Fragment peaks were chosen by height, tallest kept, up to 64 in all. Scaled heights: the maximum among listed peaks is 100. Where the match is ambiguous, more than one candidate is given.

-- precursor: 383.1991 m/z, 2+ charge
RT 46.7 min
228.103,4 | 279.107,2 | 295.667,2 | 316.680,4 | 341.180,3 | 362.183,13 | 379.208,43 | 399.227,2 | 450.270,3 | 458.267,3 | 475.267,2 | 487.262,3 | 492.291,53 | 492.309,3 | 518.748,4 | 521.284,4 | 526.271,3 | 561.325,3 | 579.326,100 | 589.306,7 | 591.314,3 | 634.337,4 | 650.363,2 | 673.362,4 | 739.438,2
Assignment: DASLFGR
Match probability: 98%
Also possible: none
Mods: none
Molecular formula: C33H52N10O11
Calculated monoisotopic mass: 764.3817 Da
Mass error: +2.5 ppm
Explained intensity: 80%
Precursor neutral mass: 764.384 Da
Order taken from the database: F5-R7
Matched peaks: y6-H2O^2 = 316.680, y3-NH3 = 362.183, y3 = 379.208, y4-NH3 = 475.267, y4 = 492.291, y5-H2O = 561.325, y5 = 579.326, y6 = 650.363

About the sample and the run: The protease here was trypsin. Measurements were performed with timsTOF HT as the instrument.